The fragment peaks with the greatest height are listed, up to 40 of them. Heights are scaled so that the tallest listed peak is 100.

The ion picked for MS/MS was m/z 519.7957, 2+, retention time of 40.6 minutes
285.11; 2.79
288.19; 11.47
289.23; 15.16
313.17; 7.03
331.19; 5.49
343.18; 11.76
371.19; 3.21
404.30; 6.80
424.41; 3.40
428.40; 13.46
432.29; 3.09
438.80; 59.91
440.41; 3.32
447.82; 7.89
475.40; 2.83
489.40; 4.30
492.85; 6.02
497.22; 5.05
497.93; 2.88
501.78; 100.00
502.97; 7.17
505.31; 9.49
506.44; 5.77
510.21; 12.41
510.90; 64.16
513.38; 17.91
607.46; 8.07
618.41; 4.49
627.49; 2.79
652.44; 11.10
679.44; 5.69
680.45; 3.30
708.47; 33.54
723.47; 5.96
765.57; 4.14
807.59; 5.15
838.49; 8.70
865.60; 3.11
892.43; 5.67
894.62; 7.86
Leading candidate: GSSVTTFVIK
Probability: 0.99
Chemical formula: C47H79N11O15
Mass error: +1.1 ppm
Explained intensity: 46%
Cleavages seen: 5 of 9
Protein's organism: Butyrivibrio fibrisolvens
Measured neutral mass: 1037.577 Da
Marked peaks: b4-H2O (313.17), b4 (331.19), b5 (432.29), y8-H2O++ (438.80), y8++ (447.82), y4-NH3 (489.40), a6 (505.31), parent-H2O++ (510.90), y5 (607.46), a7 (652.44), y6 (708.47), y7 (807.59), b9 (892.43), y8 (894.62)

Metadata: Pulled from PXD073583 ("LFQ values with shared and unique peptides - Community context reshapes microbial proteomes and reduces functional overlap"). Conditions of this sample: medium: YCFA medium. The digest was prepared with trypsin. Fragmentation technique: CID. MS2 resolution: low (0.5 m/z tolerance).